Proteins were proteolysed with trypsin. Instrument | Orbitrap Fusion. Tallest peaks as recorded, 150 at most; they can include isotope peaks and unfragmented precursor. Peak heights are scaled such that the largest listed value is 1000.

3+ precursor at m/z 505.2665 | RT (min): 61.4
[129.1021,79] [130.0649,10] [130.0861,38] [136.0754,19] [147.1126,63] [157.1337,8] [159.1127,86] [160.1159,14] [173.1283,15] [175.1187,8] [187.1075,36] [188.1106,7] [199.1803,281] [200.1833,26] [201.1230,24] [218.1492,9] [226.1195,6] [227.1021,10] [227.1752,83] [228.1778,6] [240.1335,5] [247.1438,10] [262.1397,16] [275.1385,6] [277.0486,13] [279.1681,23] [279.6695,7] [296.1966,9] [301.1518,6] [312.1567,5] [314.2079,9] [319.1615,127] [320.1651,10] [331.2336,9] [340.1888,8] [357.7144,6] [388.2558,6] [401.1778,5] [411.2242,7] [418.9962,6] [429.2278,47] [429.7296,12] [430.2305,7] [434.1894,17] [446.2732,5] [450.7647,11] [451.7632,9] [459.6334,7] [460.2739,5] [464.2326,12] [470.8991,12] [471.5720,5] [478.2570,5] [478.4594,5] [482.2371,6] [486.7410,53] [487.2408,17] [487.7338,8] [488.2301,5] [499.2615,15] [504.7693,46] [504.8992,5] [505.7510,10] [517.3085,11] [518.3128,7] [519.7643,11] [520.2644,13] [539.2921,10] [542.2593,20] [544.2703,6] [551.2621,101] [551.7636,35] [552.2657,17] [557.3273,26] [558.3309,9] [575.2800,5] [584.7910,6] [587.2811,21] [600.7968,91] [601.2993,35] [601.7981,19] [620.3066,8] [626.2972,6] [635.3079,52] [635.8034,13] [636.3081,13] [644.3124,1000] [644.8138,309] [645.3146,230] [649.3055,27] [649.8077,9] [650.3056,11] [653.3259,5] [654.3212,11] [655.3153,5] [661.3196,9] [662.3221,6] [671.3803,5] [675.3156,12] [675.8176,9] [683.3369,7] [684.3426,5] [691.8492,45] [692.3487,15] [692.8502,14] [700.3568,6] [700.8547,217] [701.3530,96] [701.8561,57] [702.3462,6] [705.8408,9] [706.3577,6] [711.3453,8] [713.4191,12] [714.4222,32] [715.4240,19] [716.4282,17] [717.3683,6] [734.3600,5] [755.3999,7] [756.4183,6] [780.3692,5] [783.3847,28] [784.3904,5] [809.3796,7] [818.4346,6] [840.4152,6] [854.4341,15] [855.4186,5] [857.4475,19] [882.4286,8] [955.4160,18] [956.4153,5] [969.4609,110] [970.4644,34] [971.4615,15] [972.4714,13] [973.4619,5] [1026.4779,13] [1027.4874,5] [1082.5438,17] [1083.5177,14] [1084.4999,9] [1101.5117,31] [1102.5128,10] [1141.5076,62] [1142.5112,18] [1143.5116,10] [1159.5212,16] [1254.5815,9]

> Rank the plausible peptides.
#1 LLSVEDRPVADGDK (0.99)

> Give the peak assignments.
147.1126 y(1)
262.1397 y(2)
319.1615 y(3)
434.1894 y(4)
857.4475 y(8)
429.2278 y(8)++
486.7410 y(9)++
1101.5117 y(10)
551.2621 y(10)++
600.7968 y(11)++
644.3124 y(12)++
700.8547 y(13)++
227.1752 b(2)
314.2079 b(3)
129.1021 y(1)-H2O
130.0861 y(1)-NH3
301.1518 y(3)-H2O
683.3369 y(7)-H2O
840.4152 y(8)-NH3
1084.4999 y(10)-NH3
542.2593 y(10)-H2O++
635.3079 y(12)-H2O++
691.8492 y(13)-H2O++
296.1966 b(3)-H2O
199.1803 a(2)
499.2615 prec-H2O+++
159.1127 int. SV-CO
173.1283 int. LS-CO
187.1075 int. SV
201.1230 int. LS
401.1778 int. EDR
160.1159 int. SV-CO M+1
188.1106 int. SV M+1
200.1833 a(2) M+1
228.1778 b(2) M+1
320.1651 y(3) M+1
429.7296 y(8)++ M+1
430.2305 y(8)++ M+2
487.2408 y(9)++ M+1
551.7636 y(10)++ M+1
552.2657 y(10)++ M+2
601.2993 y(11)++ M+1
601.7981 y(11)++ M+2
644.8138 y(12)++ M+1
645.3146 y(12)++ M+2
684.3426 y(7)-H2O M+1
692.3487 y(13)-H2O++ M+1
692.8502 y(13)-H2O++ M+2
701.3530 y(13)++ M+1
701.8561 y(13)++ M+2
1102.5128 y(10) M+1

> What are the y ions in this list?
y1, y2, y3, y4, y8, y9, y10, y11, y12 and y13.

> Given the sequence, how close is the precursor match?
m/z (calc) = 505.2667; error = -0.5 ppm.

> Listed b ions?
b2 and b3.

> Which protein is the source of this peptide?
Trigger factor (tig, A0ABV1DEL1, Enterocloster hominis), residues 152 to 165.